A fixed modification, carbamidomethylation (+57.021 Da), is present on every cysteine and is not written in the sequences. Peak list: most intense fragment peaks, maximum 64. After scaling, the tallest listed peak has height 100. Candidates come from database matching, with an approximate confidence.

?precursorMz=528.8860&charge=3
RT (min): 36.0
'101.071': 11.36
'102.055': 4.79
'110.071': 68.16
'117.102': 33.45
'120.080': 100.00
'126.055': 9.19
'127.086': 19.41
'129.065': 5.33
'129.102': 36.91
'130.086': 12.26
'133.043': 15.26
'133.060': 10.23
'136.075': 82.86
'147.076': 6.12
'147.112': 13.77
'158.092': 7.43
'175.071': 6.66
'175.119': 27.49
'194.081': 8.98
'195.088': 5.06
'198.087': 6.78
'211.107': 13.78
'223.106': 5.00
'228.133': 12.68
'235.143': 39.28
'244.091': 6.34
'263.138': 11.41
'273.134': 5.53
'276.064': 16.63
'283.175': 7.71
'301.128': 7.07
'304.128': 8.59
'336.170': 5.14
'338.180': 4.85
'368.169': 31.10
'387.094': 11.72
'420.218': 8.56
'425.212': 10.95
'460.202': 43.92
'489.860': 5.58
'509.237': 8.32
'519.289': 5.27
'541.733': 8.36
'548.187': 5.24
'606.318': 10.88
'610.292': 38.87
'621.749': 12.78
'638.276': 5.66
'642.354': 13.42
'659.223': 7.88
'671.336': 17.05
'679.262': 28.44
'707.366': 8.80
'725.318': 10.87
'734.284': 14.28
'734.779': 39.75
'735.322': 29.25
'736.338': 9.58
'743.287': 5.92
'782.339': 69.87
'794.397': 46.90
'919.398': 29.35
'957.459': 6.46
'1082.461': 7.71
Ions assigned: 175.119 y1 +R, 338.180 y2 +Y, 425.212 y3 +S, 610.292 y5 +GQ, 725.318 y6 +D, 782.339 y7 +G, 919.398 y8 +H, 460.202 y8++, 1082.461 y9 +Y, 541.733 y9++, 621.749 y10++ +C, 679.262 y11++ +D, 743.287 y12++ +Q, 228.133 b2 +VQ, 158.092 y1-NH3, 734.284 y12-H2O++, 734.779 y12-NH3++, 211.107 b2-NH3, 195.088 internal HG, 244.091 internal QD, 273.134 internal YH-CO, 276.064 internal DC, 301.128 internal YH, 101.071 immonium Q, 110.071 immonium H, 133.043 immonium C(cam), 136.075 immonium Y
Putative peptide: VQDCYHGDGQSYR - 99%
Modified residues: only the fixed ones
Chemical formula: C65H93N21O24S
Precursor error: -3.9 ppm
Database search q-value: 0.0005
Measured neutral mass: 1583.636 Da
Peptide ends: one end was not made by the enzyme

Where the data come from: The study's record names Mycobacterium tuberculosis and Homo sapiens. The proteins underwent trypsin digestion. MS instrument: Q Exactive | fragmentation: HCD.